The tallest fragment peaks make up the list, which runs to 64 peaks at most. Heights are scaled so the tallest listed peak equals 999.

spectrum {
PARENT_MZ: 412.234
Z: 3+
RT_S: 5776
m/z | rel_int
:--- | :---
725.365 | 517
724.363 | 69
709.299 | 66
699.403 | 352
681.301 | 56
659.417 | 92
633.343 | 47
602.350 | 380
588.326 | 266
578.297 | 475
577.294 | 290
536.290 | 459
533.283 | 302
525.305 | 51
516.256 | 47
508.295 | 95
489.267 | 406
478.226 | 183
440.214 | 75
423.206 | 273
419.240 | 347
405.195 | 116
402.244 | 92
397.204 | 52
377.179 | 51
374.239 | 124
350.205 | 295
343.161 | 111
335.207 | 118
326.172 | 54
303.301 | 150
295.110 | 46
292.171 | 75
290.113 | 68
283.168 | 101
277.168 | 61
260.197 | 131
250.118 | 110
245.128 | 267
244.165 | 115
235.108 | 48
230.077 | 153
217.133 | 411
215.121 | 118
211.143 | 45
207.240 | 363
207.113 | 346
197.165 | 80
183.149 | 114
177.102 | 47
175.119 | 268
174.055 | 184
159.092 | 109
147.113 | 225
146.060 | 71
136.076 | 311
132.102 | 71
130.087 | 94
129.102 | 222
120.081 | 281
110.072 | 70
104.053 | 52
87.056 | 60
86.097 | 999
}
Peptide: KYMLPLDNLK
Confidence: almost certain, 99%
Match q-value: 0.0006; Measured neutral mass: 1233.680 Da; Residues the ladder does not order: K1-M3
Peak assignments: {"L/I immonium": 86.10, "N immonium": 87.06, "M immonium": 104.05, "y(1)-18": 129.10, "y(1)-17": 130.09, "Y immonium": 136.08, "y(1)": 147.11, "y(2)": 260.20, "internal PLD": 326.17, "internal LDN": 343.16, "y(6)(2+)": 350.21, "y(3)": 374.24, "b(3)-18": 405.20, "b(3)": 423.21, "internal PLDN": 440.21, "y(4)": 489.27, "a(4)": 508.30, "b(4)": 536.29, "y(5)": 602.35, "b(5)": 633.34, "y(6)": 699.40}

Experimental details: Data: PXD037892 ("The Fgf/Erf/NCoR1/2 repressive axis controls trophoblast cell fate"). The sample material stems from Mus musculus. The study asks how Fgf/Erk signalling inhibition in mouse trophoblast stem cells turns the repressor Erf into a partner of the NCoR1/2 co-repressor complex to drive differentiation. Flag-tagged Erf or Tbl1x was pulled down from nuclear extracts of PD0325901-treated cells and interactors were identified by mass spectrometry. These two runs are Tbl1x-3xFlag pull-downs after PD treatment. Sample conditions: strain: TSGFP trophoblast stem cell line; material: trophoblast stem cells; genotype: Tbl1x-3xFlag overexpression; treatment: PD0325901; dose: 3 µM; extract: anti-FLAG co-immunoprecipitation of nuclear extract, on-bead digest; method: Q Exactive HF. Proteins were digested with trypsin. MS/MS fragmentation: HCD.